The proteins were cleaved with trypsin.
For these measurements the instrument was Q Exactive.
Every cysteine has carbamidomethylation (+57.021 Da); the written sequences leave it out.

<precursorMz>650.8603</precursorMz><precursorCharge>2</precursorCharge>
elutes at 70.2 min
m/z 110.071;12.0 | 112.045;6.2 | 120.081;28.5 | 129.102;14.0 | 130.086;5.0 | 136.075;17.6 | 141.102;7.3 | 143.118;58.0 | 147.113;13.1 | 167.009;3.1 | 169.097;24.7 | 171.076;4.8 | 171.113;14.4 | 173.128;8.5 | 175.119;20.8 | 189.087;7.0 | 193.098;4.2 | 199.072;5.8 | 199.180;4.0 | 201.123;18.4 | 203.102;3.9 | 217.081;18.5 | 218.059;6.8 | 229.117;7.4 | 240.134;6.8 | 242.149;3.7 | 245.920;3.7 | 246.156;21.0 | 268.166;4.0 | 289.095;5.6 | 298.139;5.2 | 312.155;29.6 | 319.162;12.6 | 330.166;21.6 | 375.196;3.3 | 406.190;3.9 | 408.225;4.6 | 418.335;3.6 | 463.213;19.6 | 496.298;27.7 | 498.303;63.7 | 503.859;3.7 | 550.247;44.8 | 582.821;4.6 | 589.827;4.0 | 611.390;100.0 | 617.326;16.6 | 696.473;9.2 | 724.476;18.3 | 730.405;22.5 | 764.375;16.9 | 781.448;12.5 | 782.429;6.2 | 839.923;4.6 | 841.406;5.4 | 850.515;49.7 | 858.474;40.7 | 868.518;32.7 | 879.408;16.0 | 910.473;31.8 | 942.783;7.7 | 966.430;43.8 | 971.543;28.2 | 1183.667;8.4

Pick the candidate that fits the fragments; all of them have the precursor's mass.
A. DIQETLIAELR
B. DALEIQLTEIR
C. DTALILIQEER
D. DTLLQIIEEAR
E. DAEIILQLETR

Answer D: DTLLQIIEEAR. The number of matched b and y ions is 2 for A, 1 for B, 3 for C, 9 for D and 1 for E.

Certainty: very strong
Peaks accounted for: {"175.119": "y1 +R", "246.156": "y2 +A", "375.196": "y3 +E", "617.326": "y5 +IE", "730.405": "y6 +I", "858.474": "y7 +Q", "971.543": "y8 +L", "217.081": "b2 +DT", "330.166": "b3 +L", "199.072": "b2-H2O", "312.155": "b3-H2O", "189.087": "a2"}
Likely co-fragmented peptide: RLIDLIGSLSDLTSGSGDK, charge 3, m/z 649.69; its peaks: y1 147.113, y3 319.162, y4 406.190, y5 463.213, b4 498.303, y6 550.247, b5 611.390, b6 724.476, y8 764.375, b8 868.518, y9 879.408, y10 966.430, b11 1183.667